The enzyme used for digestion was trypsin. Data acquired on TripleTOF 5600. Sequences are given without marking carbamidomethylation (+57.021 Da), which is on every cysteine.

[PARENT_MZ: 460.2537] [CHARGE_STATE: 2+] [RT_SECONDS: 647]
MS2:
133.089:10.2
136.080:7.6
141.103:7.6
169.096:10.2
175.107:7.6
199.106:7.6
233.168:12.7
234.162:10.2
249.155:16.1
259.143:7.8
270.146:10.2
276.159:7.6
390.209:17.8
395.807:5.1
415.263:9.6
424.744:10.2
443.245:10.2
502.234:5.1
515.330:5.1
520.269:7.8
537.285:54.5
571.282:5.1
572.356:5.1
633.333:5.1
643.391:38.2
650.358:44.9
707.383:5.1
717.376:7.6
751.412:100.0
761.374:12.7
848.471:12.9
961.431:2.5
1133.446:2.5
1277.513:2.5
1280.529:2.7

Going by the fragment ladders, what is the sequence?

The precursor is at m/z 460.2537, its charge is 2+, and its neutral mass is 918.493 Da.

Starting from water plus a proton (19.018), the y series reads from the C-terminus:
y ion 390.209: +371.191 = a stretch of undetermined residues
y ion 537.285: +147.076 = F
y ion 650.358: +113.073 = L/I
y ion 751.412: +101.054 = T
y ion 848.471: +97.059 = P
Mass difference, last y ion to MH+: 71.03 = A

The b series goes from the N-terminus, and its starting value is a proton (1.007):
b2 169.096: +168.089 = a gap (could be A + P, in either order)
b3 270.146: +101.050 = T

Combined: APTLF{371.191}. These steps give only the mass of each gap. L stands for leucine or isoleucine, which have the same mass.

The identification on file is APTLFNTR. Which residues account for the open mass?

371.191 Da is NTR, whose residues add up to 371.192.
The whole peptide comes to 918.492 Da, against 918.493 measured.

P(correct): 99%
Fragment matches: a2 at 141.103; b2 at 169.096; y2-NH3 at 259.143; b3 at 270.146; y3 at 390.209; y4 at 537.285; y5-NH3 at 633.333; y5 at 650.358; y6 at 751.412; y7 at 848.471